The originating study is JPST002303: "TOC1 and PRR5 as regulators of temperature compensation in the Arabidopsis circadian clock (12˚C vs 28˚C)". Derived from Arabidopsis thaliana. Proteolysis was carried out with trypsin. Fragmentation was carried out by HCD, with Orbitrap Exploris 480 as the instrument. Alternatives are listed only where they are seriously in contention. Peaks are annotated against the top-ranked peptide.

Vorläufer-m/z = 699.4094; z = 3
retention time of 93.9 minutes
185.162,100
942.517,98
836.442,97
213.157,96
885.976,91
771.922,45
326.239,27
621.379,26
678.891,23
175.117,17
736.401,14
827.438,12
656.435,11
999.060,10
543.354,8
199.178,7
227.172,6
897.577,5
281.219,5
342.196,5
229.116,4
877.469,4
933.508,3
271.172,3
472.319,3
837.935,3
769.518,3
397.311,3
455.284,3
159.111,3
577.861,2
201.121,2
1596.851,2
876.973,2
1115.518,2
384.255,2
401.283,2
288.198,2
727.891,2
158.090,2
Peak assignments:
m/z 175.117: y1 +R
m/z 288.198: y2 +L
m/z 401.283: y3 +L
m/z 472.319: y4 +A
m/z 543.354: y5 +A
m/z 656.435: y6 +I
m/z 769.518: y7 +I
m/z 897.577: y8 +Q
m/z 577.861: y10^2 +TR
m/z 621.379: y11^2 +S
m/z 678.891: y12^2 +D
m/z 736.401: y13^2 +D
m/z 771.922: y14^2 +A
m/z 836.442: y15^2 +E
m/z 885.976: y16^2 +V
m/z 942.517: y17^2 +L
m/z 999.060: y18^2 +L
m/z 213.157: b2 +VL
m/z 326.239: b3 +L
m/z 158.090: y1-NH3
m/z 271.172: y2-NH3
m/z 384.255: y3-NH3
m/z 727.891: y13-NH3^2
m/z 827.438: y15-H2O^2
m/z 876.973: y16-H2O^2
m/z 877.469: y16-NH3^2
m/z 933.508: y17-H2O^2
m/z 185.162: a2
m/z 199.178: int(LL-CO)
m/z 201.121: int(VE-CO)
m/z 227.172: int(LL)
m/z 229.116: int(VE)
m/z 342.196: int(LVE)
Rank 1: VLLVEADDSTRQIIAALLR - firm, 99%
Calculated monoisotopic mass: 2095.2001 Da
Matched intensity: 97%
Bonds covered: 17 of 18
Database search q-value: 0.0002
Precursor neutral mass: 2095.206 Da